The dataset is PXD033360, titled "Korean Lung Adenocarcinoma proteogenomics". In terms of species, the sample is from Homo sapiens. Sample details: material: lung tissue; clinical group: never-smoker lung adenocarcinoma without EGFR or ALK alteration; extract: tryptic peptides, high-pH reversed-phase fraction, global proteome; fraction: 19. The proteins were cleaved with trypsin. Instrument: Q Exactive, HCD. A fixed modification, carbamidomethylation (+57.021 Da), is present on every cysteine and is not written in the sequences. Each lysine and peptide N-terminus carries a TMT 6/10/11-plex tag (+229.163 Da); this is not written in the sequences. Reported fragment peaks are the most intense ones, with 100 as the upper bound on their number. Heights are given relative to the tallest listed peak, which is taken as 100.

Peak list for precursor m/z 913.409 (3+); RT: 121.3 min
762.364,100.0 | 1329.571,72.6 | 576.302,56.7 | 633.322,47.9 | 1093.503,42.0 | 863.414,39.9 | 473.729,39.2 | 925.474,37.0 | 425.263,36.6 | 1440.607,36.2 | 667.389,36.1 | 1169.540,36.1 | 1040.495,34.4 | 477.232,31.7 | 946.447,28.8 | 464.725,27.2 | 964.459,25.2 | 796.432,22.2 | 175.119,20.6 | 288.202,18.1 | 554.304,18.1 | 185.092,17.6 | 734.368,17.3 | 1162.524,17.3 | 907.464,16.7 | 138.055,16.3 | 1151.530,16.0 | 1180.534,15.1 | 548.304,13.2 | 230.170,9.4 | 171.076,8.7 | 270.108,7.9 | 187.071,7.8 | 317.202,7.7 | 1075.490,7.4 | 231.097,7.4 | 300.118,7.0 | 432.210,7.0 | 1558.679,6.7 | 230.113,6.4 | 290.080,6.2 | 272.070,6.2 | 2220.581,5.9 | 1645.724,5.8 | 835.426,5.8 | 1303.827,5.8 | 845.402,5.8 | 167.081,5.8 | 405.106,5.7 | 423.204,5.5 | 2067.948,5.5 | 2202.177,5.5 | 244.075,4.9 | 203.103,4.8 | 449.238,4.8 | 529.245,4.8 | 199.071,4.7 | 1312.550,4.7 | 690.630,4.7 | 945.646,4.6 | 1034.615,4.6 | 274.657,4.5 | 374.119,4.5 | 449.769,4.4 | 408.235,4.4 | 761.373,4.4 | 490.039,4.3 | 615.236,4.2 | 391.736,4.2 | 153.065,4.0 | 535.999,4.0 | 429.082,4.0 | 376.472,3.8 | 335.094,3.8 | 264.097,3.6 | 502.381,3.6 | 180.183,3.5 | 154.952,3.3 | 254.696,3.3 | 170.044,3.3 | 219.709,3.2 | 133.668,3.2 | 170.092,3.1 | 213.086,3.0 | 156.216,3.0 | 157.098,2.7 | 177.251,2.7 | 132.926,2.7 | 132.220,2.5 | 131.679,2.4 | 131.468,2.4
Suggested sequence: SCVGETTESTQCEDEELEHLR
Confidence in the match: 99%
Elemental formula: C106[13C]4H177N30[15N]O46S2
Share of listed intensity explained: 78%
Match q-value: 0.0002
Taxon: Homo sapiens
Precursor neutral mass: 2737.205 Da
Order not fixed by the main ion series: T10-Q11
Peak assignments:
157.098,internal VG
175.119,y1
185.092,internal TT-H2O
187.071,internal GE
203.103,internal TT
213.086,internal ET-H2O
230.113,internal TQ
230.170,cleaved tag
231.097,internal ET
272.070,internal CE-H2O
288.202,y2
290.080,internal CE
317.202,b1
374.119,internal EDE
405.106,internal CED
408.235,y3-NH3
425.263,y3
449.238,a2
477.232,b2
548.304,a3
554.304,y4
576.302,b3
633.322,b4
667.389,y5
734.368,a5
762.364,b5
796.432,y6
845.402,b6-H2O
863.414,b6
907.464,y7-H2O
925.474,y7
946.447,b7-H2O
964.459,b7
1040.495,y8
1075.490,b8-H2O
1093.503,b8
1151.530,y9-H2O
1162.524,b9-H2O
1169.540,y9
1180.534,b9
1312.550,y10-NH3
1329.571,y10
1440.607,y11-NH3
1558.679,y12
1645.724,y13